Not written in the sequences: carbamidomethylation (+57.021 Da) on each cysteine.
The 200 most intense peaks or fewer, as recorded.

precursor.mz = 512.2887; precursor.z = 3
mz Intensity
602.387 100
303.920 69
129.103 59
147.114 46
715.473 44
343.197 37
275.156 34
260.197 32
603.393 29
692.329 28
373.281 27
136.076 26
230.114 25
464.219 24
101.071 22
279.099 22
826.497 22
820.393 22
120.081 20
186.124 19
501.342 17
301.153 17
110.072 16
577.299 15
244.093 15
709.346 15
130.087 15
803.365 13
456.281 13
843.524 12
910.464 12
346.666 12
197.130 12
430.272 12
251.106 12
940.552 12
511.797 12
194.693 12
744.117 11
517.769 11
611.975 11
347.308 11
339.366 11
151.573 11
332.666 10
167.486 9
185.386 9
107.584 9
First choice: GKDYLDQLTQILK
P(correct): 0.99
Molecular formula: C69H115N17O22
Explained intensity: 71%
Neutral mass: 1533.844 Da
Order taken from the database: G1-K2
Peak labels: 602.387 y5; 129.103 y1-H2O; 147.114 y1; 715.473 y6; 343.197 int QLT; 260.197 y2; 603.393 y5+i; 692.329 b6; 373.281 y3; 136.076 immonium Y; 230.114 int TQ; 464.219 b4; 101.071 immonium Q; 279.099 int DY; 826.497 y7-NH3; 820.393 b7; 186.124 b2; 501.342 y4; 301.153 b3; 577.299 b5; 244.093 int DQ; 130.087 y1-NH3; 803.365 b7-NH3; 456.281 int LTQI; 843.524 y7; 346.666 b6(2+); 251.106 int DY-CO; 940.552 y8-H2O; 517.769 b9(2+)

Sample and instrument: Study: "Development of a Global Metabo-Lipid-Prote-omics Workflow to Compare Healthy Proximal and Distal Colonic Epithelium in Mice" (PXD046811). Origin (species): Mus musculus. Conditions of this sample: genotype: wild type; health: healthy. Cleaved with trypsin. For these measurements the instrument was Q Exactive HF-X and fragmentation was done by HCD.